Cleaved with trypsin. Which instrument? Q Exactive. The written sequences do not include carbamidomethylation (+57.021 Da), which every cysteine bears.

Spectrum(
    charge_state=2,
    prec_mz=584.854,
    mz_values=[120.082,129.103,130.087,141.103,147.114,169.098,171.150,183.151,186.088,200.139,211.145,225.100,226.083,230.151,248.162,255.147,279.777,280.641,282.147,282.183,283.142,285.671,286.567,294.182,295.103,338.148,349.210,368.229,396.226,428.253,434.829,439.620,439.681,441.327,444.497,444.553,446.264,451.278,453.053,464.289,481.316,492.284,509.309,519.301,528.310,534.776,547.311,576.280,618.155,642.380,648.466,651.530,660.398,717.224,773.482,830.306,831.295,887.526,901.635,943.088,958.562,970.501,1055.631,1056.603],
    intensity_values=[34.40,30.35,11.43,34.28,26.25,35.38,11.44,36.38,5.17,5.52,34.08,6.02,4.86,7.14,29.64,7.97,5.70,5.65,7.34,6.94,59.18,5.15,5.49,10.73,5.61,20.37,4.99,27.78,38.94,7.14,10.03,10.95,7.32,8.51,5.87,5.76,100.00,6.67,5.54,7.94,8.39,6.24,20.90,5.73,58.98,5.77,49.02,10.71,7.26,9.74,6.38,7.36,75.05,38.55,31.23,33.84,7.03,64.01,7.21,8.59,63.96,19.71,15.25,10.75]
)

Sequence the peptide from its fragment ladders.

The precursor's neutral mass is 1167.693 Da, given m/z 584.854 and charge 2+.

The y ladder begins at 19.018 (water plus a proton) and is read from the C-terminus:
y1 147.114: +128.096 = K
y2 248.162: +101.048 = T
y3 349.210: +101.048 = T
y4 446.264: +97.054 = P
y5 547.311: +101.047 = T
y6 660.398: +113.087 = L/I
y7 773.482: +113.084 = L/I
y8 887.526: +114.044 = N
y9 958.562: +71.036 = A
The gap from the last y ion to the whole peptide (MH+) is 210.14, which corresponds to possibly L/I + P (order not shown)

b ions: N-terminus first, starting mass one proton (1.007):
b2 211.145: +210.138 = possibly L/I + P (order not shown)
b3 282.183: +71.038 = A
b4 396.226: +114.043 = N
b5 509.309: +113.083 = L/I

Putting the steps together: [gap 210.138]ANLLTPTTK. This is not a full sequence. I and L are not distinguished.

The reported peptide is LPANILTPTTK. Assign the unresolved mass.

210.138 = LP (calculated 210.137)
Whole peptide: calculated 1167.686 Da, measured 1167.693.

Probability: 99%
Fragment annotation: y4 at 446.26, y6 at 660.40, y8 at 887.53, y9 at 958.56, int(PAN) at 283.14, y10++ at 528.31, y5 at 547.31, b4 at 396.23, a2 at 183.15, int(PA) at 169.10, int(PA-CO) at 141.10, b2 at 211.15, y7 at 773.48, y1-H2O at 129.10, y2 at 248.16, a4 at 368.23, y1 at 147.11, b5 at 509.31, y1-NH3 at 130.09, y6-H2O at 642.38, a5 at 481.32, y4-H2O at 428.25, y2-H2O at 230.15, b3 at 282.18, b5-NH3 at 492.28, y10-H2O++ at 519.30, int(AN) at 186.09, y3 at 349.21